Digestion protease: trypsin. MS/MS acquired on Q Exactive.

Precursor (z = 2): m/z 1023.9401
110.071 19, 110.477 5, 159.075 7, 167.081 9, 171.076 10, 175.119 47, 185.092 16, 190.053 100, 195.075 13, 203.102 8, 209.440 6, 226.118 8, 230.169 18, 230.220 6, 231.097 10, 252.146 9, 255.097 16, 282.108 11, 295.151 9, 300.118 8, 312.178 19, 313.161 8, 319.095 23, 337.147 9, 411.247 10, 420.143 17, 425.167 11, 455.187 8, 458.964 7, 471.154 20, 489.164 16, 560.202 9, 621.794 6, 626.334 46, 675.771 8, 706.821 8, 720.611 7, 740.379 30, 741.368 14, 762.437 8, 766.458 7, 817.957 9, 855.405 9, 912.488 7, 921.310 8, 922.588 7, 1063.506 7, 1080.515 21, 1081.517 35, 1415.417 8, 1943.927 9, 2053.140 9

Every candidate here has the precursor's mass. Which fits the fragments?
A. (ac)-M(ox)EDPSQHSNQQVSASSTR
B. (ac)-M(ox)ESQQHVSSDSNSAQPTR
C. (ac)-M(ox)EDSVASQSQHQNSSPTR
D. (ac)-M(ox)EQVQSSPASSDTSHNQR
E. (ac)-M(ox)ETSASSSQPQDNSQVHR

E

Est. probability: 99%
Peak annotations:
m/z 175.119: y1
m/z 312.178: y2
m/z 411.247: y3
m/z 626.334: y5
m/z 740.379: y6
m/z 855.405: y7
m/z 1080.515: y9
m/z 190.053: b1
m/z 319.095: b2
m/z 420.143: b3
m/z 295.151: y2-NH3
m/z 255.097: b2-CH4SO
m/z 489.164: b4-H2O
m/z 560.202: b5-H2O
m/z 159.075: internal SA
m/z 203.102: internal ET-CO
m/z 226.118: internal QP
m/z 231.097: internal ET
m/z 455.187: internal PQDN
m/z 110.071: immonium H